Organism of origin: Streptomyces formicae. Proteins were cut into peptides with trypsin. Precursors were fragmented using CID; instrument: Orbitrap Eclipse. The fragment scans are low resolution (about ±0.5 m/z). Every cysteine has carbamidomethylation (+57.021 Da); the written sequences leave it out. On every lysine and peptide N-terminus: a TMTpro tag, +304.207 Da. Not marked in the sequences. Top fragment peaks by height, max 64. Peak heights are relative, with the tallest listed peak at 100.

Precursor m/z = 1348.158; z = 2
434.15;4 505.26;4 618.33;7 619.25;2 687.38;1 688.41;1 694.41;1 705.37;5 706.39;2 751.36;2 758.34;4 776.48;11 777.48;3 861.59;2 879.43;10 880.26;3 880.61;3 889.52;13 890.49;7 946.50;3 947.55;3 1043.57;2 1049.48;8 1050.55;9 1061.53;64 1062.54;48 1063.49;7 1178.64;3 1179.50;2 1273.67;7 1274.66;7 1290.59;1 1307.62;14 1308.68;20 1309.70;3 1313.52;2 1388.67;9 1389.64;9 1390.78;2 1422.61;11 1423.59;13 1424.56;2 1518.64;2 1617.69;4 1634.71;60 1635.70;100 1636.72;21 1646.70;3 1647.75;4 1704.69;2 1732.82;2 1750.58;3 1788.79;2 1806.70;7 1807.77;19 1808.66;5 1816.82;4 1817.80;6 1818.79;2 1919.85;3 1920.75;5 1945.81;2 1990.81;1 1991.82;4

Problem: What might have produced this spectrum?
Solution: EALSAIGDPDDEEGIGAGSGVEFR
Conf.: high
Alternatives: none close

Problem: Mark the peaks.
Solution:
* 505.26 = b2+
* 618.33 = b3+
* 619.25 = b3+ isotope
* 687.38 = b4-H2O+
* 694.41 = y6+
* 705.37 = b4+
* 706.39 = b4+ isotope
* 751.36 = y7+
* 758.34 = b5-H2O+
* 776.48 = b5+
* 777.48 = b5+ isotope
* 879.43 = y9+
* 880.26 = y9+ isotope
* 889.52 = b6+
* 890.49 = b6+ isotope
* 946.50 = b7+
* 1043.57 = b8-H2O+
* 1049.48 = y11+
* 1061.53 = b8+
* 1062.54 = b8+ isotope
* 1178.64 = y12+
* 1179.50 = y12+ isotope
* 1273.67 = b10+
* 1274.66 = b10+ isotope
* 1290.59 = y13-NH3+
* 1307.62 = y13+
* 1388.67 = b11+
* 1389.64 = b11+ isotope
* 1422.61 = y14+
* 1617.69 = y16-NH3+
* 1634.71 = y16+
* 1646.70 = b13+
* 1788.79 = y18-H2O+
* 1806.70 = y18+
* 1816.82 = b15+
* 1817.80 = b15+ isotope
* 1919.85 = y19+

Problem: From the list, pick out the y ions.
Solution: y6, y7, y9, y11, y12, y13, y14, y16, y18 and y19.

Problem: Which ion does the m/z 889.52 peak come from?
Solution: The annotation at m/z 889.52 is b6+, which stands for the first 6 residues (EALSAI), charge 1+.